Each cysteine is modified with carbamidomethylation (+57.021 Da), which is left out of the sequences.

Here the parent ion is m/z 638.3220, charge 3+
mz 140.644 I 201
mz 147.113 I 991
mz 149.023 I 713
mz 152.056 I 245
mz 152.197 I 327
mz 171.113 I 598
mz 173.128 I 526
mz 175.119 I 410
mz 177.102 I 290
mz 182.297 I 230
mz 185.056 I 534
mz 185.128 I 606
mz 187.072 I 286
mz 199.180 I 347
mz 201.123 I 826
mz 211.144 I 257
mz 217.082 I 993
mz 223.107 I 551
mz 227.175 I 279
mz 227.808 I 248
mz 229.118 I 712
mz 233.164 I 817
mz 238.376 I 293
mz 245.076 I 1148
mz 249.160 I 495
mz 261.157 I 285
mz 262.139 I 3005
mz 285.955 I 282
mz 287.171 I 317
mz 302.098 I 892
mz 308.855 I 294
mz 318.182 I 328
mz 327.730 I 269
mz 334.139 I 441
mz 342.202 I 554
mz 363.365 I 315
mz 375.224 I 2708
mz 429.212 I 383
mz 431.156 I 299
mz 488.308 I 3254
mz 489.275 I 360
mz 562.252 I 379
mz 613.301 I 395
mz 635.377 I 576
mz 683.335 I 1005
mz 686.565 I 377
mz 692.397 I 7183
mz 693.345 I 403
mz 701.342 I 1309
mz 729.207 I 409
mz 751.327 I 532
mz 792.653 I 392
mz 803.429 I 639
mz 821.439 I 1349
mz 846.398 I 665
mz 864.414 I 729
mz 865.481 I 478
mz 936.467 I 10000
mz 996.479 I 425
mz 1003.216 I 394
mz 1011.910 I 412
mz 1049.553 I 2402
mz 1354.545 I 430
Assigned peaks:
- y1 +K, 147.113
- y2 +D, 262.139
- y3 +L, 375.224
- y4 +L, 488.308
- y5 +F, 635.377
- y6 +G, 692.397
- y7 +E, 821.439
- y8 +D, 936.467
- y9 +L, 1049.553
- b2 +LG, 171.113
- b8, 701.342
- b9 +Y, 864.414
- y7-H2O, 803.429
- b8-H2O, 683.335
- b9-H2O, 846.398
- SL-CO internal, 173.128
- LA internal, 185.128
- AD internal, 187.072
- LL-CO internal, 199.180
- SL internal, 201.123
- DE-CO internal, 217.082
- LL internal, 227.175
- LD internal, 229.118
- DE internal, 245.076
- DEG internal, 302.098
- GFL internal, 318.182
- EGF internal, 334.139
- LLD internal, 342.202
First choice: LGGSLADSYLDEGFLLDK (very strong, 99%)
PTMs: none; Molecular formula: C86H133N19O30; Bond coverage: 11 of 17; Protein: T-complex protein 1 subunit beta (Cct2, P80314); Taxon: Mus musculus

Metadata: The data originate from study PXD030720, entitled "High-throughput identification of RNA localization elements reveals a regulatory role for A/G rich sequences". The origin of the sample is Mus musculus. Sample conditions: material: RNA pull-down eluate from differentiated neuronal cell lysate; extract: desthiobiotinylated RNA affinity purification. Cleaved with trypsin. Analysis was carried out on Q Exactive HF. Fragments with a clear isotope pattern were recalculated as singly charged ions.